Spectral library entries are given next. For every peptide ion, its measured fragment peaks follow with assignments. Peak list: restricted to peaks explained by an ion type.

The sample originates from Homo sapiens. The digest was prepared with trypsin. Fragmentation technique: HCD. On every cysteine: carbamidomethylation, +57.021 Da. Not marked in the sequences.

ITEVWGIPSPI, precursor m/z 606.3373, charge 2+
84.045	8 imm E-H2O
86.097	100 imm L/I
102.055	4 imm E
157.097	4 int(PS-CO)
159.092	3 imm W
167.081	2 int(PS-H2O)
185.092	4 int(PS)
187.144	5 a2
197.129	6 b2-H2O
215.139	6 b2
229.155	68 y2
282.144	2 int(PSP)
316.187	4 y3
326.171	9 b3-H2O
330.166	3 int(TEV)
344.182	4 b3
413.239	10 y4
443.250	2 b4
686.354	4 b6
Estimated confidence: 0.99

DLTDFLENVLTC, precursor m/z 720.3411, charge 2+
120.081	18 imm F
133.043	19 imm C(cam)
179.048	100 y1
201.123	45 a2
215.139	4 int(LT)
217.081	5 int(TD)
229.118	22 b2
262.086	6 y2-H2O
263.103	5 int(DF)
280.096	71 y2
312.155	4 b3-H2O
327.203	3 int(NVL)
330.166	8 b3
343.160	5 int(ENV)
357.177	3 int(LEN)
364.149	5 int(TDF)
375.170	6 y3-H2O
376.187	4 int(DFL)
393.181	7 y3
445.192	5 b4
456.244	3 int(LENV)
564.263	3 a5
592.261	5 b5
705.343	4 b6
1047.503	5 b9
Estimated confidence: 0.99